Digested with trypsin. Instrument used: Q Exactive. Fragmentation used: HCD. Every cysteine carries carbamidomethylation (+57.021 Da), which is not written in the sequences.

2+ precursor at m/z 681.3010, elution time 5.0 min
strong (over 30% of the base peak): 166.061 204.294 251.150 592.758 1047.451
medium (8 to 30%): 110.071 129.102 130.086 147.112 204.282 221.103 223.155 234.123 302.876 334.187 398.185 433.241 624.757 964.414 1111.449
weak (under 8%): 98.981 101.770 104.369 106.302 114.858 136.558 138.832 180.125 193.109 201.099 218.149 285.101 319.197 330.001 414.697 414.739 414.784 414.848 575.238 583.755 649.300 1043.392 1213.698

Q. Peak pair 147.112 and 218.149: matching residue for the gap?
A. Spacing 71.037 -> alanine (A), residue mass 71.037.

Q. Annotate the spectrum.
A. y1 at 147.11 | y2 at 218.15 | y3 at 319.20 | y4 at 433.24 | y9 at 964.41 | y10 at 1111.45 | y11(2+) at 624.76 | b2 at 251.15 | b3 at 398.19 | b9 at 1043.39 | y1-H2O at 129.10 | y1-NH3 at 130.09 | y10-CH4SO at 1047.45 | y11-CH4SO(2+) at 592.76 | b3-CH4SO at 334.19 | a2 at 223.16 | precursor-CH4SO(2+) at 649.30 | immonium H at 110.07

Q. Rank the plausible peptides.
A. IHM[+15.9949]GNCAENTAK [secure, 99%]

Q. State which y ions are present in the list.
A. y1, y2, y3, y4, y9, y10 and y11.

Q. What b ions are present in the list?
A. b2, b3 and b9.

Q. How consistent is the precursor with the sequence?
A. The computed m/z is 681.3005; the error is therefore +0.8 ppm.

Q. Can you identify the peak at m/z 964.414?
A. It is y9 at m/z 964.414: the last 9 residues (GNCAENTAK), charge 1+.